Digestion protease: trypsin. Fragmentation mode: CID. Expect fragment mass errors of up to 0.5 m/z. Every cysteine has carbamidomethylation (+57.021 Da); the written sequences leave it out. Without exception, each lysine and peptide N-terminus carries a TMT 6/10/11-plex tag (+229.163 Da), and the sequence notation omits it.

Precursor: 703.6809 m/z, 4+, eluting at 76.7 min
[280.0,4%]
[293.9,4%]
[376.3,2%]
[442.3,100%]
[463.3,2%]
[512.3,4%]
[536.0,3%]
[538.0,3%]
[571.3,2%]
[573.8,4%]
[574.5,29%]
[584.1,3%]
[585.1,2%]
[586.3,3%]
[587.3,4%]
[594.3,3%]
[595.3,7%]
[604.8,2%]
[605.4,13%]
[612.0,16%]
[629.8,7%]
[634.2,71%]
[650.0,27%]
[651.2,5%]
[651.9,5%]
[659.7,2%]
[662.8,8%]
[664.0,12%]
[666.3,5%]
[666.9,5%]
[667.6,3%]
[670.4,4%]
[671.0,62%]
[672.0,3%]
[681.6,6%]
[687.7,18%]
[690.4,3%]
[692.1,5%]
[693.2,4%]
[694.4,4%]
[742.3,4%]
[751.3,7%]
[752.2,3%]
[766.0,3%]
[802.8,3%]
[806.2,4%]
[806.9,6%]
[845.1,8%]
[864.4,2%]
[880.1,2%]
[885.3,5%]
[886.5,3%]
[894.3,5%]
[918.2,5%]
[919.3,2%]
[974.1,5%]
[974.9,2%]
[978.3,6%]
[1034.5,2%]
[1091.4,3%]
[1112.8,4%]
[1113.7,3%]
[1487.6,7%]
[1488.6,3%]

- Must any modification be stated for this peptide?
  No reportable modification.

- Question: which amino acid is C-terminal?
  Residue: leucine or isoleucine (L/I).

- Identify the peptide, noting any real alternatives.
  KPPAKDPLADLNIKDFL (firm)

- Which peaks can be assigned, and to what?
  b6(3+) = 442.3; b10(3+) = 574.5; b1 = 587.3; b5(2+) = 605.4; b11(3+) = 612.0; b12(3+) = 650.0; b2-18 = 666.3; b13(3+) = 687.7; y4 = 751.3; y4 iso1 = 752.2; y5 = 864.4; y6 = 978.3; y7 = 1091.4; y11 = 1487.6; y11 iso1 = 1488.6

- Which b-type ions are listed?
  b1, b5, b6, b10, b11, b12 and b13.